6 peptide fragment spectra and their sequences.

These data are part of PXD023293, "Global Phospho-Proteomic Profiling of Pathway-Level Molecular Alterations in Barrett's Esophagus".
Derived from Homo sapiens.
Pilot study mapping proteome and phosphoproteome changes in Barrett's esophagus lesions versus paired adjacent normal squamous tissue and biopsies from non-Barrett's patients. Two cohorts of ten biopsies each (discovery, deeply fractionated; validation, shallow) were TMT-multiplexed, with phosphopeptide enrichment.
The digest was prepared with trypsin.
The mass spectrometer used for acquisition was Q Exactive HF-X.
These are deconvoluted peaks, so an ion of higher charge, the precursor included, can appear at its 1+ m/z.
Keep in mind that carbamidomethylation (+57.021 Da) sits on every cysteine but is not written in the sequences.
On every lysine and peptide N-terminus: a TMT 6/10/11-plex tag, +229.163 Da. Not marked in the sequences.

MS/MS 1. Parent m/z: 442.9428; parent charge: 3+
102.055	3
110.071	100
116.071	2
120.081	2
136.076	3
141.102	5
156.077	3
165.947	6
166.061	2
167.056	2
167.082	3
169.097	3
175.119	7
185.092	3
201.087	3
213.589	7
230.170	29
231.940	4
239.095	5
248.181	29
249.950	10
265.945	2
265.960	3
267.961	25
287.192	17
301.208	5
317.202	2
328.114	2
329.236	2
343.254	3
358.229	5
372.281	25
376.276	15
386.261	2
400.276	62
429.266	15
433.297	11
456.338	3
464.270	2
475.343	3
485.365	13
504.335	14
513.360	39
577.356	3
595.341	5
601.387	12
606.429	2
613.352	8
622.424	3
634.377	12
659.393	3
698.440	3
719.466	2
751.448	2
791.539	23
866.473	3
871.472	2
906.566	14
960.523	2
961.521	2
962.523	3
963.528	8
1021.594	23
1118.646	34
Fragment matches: 376.276 (y1) | 433.297 (y2) | 504.335 (y3) | 601.387 (y4) | 301.208 (b1) | 429.266 (b2) | 613.352 (b4) | 595.341 (b4-H2O) | 230.170 (cleaved tag)
Best hit: AQPSLPAGK [90%]
Chemical formula: C54[13C]8H105N13[15N]2O16 | Intensity explained: 17% | Bonds covered: 7 of 8 | Taxon: Homo sapiens

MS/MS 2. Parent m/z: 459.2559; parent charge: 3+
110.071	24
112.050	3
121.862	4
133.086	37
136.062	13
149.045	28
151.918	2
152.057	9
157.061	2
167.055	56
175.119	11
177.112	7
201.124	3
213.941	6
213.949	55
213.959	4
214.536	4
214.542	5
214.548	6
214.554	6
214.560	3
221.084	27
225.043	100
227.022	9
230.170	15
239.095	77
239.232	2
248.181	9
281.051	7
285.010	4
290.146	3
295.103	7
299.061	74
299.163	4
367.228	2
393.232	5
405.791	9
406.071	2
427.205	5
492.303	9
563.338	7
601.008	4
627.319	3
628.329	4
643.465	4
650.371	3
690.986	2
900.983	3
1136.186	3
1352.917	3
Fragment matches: 175.119 (y1) | 290.146 (y2) | 427.205 (y3) | 627.319 (y5) | 393.232 (b1) | 492.303 (b2) | 563.338 (b3) | 650.371 (b4) | 110.071 (H immonium) | 230.170 (cleaved tag)
Best hit: YVASVSLHDR [90%]
Chemical formula: C58[13C]4H99N16[15N]O18 | Intensity explained: 12% | Bonds covered: 8 of 9 | Taxon: Homo sapiens

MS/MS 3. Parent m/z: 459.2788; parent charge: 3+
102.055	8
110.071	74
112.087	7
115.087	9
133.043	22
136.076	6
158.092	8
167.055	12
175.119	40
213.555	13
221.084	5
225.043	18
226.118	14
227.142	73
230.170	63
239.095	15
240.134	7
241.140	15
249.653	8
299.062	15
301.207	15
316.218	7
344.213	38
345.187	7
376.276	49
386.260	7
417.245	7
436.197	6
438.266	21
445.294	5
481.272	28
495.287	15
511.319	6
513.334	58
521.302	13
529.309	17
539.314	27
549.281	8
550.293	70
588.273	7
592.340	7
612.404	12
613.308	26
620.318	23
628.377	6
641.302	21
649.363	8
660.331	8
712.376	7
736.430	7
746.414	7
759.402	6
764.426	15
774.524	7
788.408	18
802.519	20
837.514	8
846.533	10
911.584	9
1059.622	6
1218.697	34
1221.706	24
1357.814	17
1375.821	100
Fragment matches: 376.276 (y1) | 513.334 (y2) | 612.404 (y3) | 837.514 (y5) | 301.207 (b1) | 438.266 (b2) | 539.314 (b3) | 764.426 (b5) | 529.309 (y7-H2O++) | 521.302 (b3-H2O) | 746.414 (b5-H2O) | 511.319 (a3) | 736.430 (a5) | 1375.821 (parent) | 110.071 (H immonium) | 230.170 (cleaved tag)
Best hit: AHTPQVHK [99%]
Chemical formula: C56[13C]8H104N16[15N]2O15 | Intensity explained: 39% | Bonds covered: 6 of 7 | Taxon: Homo sapiens

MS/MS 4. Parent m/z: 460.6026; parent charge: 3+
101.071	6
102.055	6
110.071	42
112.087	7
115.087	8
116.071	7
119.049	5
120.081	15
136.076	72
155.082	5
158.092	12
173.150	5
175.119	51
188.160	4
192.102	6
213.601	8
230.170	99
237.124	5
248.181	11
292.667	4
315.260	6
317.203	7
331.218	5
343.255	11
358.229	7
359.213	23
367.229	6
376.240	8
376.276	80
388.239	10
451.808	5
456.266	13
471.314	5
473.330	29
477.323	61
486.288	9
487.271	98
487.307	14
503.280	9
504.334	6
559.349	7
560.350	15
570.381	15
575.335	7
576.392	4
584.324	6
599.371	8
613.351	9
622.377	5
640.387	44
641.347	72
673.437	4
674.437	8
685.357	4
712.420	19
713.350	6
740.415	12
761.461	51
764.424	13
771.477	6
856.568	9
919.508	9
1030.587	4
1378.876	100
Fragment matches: 376.276 (y1) | 477.323 (y2) | 640.387 (y3) | 359.213 (b1) | 487.271 (b2) | 584.324 (b3) | 641.347 (b4) | 740.415 (b5) | 622.377 (y3-H2O) | 331.218 (a1) | 613.351 (a4) | 712.420 (a5) | 101.071 (Q immonium) | 102.055 (E immonium) | 136.076 (Y immonium) | 230.170 (cleaved tag)
Best hit: EQPGVYTK [99%]
Chemical formula: C57[13C]8H104N12[15N]2O18 | Intensity explained: 50% | Bonds covered: 7 of 7 | Taxon: Homo sapiens

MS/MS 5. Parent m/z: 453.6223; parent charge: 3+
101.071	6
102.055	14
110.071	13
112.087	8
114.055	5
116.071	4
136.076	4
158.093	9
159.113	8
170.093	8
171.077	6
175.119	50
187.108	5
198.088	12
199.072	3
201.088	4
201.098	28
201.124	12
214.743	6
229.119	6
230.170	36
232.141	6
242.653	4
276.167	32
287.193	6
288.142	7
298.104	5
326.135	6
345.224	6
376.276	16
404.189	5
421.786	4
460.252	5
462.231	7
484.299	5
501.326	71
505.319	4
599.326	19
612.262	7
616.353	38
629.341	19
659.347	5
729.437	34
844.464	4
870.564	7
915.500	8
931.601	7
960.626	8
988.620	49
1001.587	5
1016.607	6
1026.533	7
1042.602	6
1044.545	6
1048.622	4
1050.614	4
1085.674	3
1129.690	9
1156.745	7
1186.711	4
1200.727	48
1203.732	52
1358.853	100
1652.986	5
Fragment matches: 175.119 (y1) | 659.347 (y7) | 1016.607 (y8) | 931.601 (b5) | 988.620 (b6) | 1085.674 (b7) | 158.093 (y1-NH3) | 960.626 (a6) | 1358.853 (parent) | 112.087 (R-NH3 immonium) | 230.170 (cleaved tag)
Best hit: LKSGSGPVR [90%]; else GVKGVDGIR [5%]
Chemical formula: C54[13C]8H109N15[15N]2O16 | Intensity explained: 31% | Bonds covered: 6 of 8 | Taxon: Homo sapiens

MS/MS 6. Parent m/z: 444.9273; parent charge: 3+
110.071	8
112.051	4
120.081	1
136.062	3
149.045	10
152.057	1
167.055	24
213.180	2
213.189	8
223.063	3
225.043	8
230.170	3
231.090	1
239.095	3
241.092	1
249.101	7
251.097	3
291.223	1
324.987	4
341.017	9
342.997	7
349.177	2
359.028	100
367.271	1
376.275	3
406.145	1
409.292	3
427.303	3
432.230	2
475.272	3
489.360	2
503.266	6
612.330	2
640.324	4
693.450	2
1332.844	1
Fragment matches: 376.275 (y1) | 489.360 (y2) | 693.450 (y4) | 432.230 (b2) | 503.266 (b3) | 640.324 (b4) | 349.177 (b5++) | 475.272 (a3) | 612.330 (a4) | 110.071 (H immonium) | 120.081 (F immonium) | 230.170 (cleaved tag)
Best hit: DSAHGFLK [90%]
Chemical formula: C55[13C]8H99N13[15N]2O16 | Intensity explained: 16% | Bonds covered: 6 of 7 | Taxon: Homo sapiens